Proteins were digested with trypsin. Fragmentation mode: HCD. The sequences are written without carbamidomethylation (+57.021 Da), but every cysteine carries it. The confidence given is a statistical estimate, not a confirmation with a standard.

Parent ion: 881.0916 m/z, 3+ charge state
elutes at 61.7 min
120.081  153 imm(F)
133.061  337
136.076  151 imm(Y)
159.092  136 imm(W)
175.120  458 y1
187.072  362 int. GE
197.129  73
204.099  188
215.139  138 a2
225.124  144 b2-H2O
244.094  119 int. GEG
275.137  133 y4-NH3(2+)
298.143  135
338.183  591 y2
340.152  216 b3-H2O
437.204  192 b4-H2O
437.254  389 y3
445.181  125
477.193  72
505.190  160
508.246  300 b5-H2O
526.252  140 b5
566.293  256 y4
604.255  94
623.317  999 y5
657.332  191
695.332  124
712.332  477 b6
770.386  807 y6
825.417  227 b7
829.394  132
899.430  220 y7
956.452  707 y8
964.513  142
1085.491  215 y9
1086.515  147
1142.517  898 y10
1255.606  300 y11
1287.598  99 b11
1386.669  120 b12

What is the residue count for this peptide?
A total of 23 residues.

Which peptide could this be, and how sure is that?
ELDPAWLM[+15.9949]VDTVIGEGEFGEVYR
Estimated confidence: almost certain, 99%
Other possibilities: none in contention

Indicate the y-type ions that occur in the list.
y1, y2, y3, y4, y5, y6, y7, y8, y9, y10 and y11.

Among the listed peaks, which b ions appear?
b5, b6, b7, b11 and b12.